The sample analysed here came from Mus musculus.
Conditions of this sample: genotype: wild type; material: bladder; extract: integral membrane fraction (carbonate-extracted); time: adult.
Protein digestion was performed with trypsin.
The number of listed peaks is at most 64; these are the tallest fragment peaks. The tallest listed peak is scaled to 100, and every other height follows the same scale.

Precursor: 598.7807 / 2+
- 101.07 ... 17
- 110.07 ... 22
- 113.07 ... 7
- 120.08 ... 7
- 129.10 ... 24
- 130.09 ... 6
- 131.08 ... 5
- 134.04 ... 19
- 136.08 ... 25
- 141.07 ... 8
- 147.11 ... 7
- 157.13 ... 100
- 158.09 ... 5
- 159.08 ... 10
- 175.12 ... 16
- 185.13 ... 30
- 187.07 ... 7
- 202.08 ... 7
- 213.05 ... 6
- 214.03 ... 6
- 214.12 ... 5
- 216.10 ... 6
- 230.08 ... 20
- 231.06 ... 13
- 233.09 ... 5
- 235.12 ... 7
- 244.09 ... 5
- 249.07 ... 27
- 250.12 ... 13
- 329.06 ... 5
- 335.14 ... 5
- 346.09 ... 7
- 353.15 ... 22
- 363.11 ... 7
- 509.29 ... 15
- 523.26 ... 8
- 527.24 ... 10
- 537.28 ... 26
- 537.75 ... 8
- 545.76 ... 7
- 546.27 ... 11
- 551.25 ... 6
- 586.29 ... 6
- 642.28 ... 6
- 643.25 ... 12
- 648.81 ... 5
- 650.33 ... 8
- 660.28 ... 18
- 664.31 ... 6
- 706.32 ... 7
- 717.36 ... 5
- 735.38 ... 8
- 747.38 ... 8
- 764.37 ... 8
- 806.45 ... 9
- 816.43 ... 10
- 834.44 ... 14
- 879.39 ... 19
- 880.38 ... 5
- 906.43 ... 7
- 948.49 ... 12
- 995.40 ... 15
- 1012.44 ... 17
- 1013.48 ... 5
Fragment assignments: 101.07 is Imm-Q, 110.07 is Imm-H, 134.04 is y1, 157.13 is a2, 185.13 is b2, 202.08 is int. ND-CO, 214.12 is int. VN, 216.10 is int. SQ, 230.08 is int. ND, 231.06 is y2-H2O, 235.12 is int. HP, 249.07 is y2, 335.14 is int. SQH-H2O, 346.09 is y3-NH3, 353.15 is int. SQH, 363.11 is y3, 509.29 is a5, 523.26 is b10-H2O^2+, 527.24 is int. PTVND, 537.28 is b5, 642.28 is y6-H2O, 643.25 is y6-NH3, 660.28 is y6, 717.36 is b7-H2O, 735.38 is b7, 806.45 is a8, 816.43 is b8-H2O, 834.44 is b8, 948.49 is b9, 995.40 is y9-NH3, 1012.44 is y9
ID: ALSQHPTVNDD
Certainty: 99%
Mods: none; Precursor mass error: -0.1 ppm; Matched intensity: 64%; Source protein: Flavin-containing monooxygenase 5 (Fmo5, P97872); Measured neutral mass: 1195.547 Da; Peptide ends: one end was not made by the enzyme; Order not shown by the fragments: A1-L2, S3-H5, P6-T7